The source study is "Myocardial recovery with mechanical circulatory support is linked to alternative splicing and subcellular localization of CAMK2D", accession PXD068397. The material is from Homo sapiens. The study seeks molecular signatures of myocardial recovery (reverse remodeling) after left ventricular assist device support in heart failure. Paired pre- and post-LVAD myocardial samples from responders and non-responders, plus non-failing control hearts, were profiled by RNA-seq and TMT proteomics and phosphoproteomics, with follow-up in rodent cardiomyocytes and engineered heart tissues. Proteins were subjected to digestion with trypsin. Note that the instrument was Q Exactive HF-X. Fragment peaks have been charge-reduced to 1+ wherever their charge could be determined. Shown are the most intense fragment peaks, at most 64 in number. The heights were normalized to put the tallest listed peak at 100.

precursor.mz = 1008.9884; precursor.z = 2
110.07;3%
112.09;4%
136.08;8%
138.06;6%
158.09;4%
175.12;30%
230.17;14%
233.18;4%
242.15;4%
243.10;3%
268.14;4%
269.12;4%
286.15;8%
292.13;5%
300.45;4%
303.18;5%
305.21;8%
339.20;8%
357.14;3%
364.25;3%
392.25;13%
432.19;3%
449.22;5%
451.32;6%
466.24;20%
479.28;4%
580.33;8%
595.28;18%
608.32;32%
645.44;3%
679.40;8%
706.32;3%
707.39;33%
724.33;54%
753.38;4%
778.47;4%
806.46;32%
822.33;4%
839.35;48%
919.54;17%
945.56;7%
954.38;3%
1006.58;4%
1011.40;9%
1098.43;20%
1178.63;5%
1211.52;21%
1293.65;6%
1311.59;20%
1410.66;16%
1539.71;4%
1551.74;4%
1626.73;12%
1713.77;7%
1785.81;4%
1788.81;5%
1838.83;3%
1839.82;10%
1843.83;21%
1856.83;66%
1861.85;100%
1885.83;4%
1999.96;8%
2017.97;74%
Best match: (+304.21)-SSEVVLSGDDEEYQR
Match confidence: high, 99%
Modified residues: a TMTpro tag on the N-terminus
Formula: C78[13C]7H134N20[15N]2O34
Theoretical neutral mass: 2015.9608 Da
Matched intensity: 51%
Bonds covered: 14 of 14
From protein: Neuroblast differentiation-associated protein AHNAK (AHNAK, Q09666)
Residues: 109-123
Precursor neutral mass: 2015.962 Da
Peak annotations: 175.12: y(1), 303.18: y(2), 466.24: y(3), 595.28: y(4), 724.33: y(5), 839.35: y(6), 954.38: y(7), 1011.40: y(8), 1098.43: y(9), 1211.52: y(10), 392.25: b(1), 479.28: b(2), 608.32: b(3), 707.39: b(4), 806.46: b(5), 919.54: b(6), 1006.58: b(7), 1178.63: b(9), 1293.65: b(10), 1551.74: b(12), 158.09: y(1)-NH3, 286.15: y(2)-NH3, 449.22: y(3)-NH3, 706.32: y(5)-H2O, 822.33: y(6)-NH3, 364.25: a(1), 580.33: a(3), 679.40: a(4), 778.47: a(5), 292.13: int. YQ, 112.09: imm R-NH3, 136.08: imm Y, 305.21: whole tag